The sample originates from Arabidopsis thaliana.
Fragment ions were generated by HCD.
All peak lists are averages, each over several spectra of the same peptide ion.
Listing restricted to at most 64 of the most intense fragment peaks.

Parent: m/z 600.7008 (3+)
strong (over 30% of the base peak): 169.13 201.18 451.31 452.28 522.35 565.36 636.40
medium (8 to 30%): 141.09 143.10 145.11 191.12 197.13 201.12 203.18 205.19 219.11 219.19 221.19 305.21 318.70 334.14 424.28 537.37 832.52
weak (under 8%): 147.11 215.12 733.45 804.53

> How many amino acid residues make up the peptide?
Length: 11 residues.

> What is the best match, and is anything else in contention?
(itraq8)-FIAPVFADLAK(itraq8) [99%]

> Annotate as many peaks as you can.
PV-CO internal (169.13) | FA-CO internal (191.12) | PV internal (197.13) | FA internal (219.11) | cleaved tag (305.21) | FAD internal (334.14) | a1 (424.28) | y1 (451.31) | b1 (452.28) | y2 (522.35) | a2 (537.37) | b2 (565.36) | b3 (636.40) | b4 (733.45) | a5 (804.53) | b5 (832.52)

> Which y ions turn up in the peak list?
y1 and y2.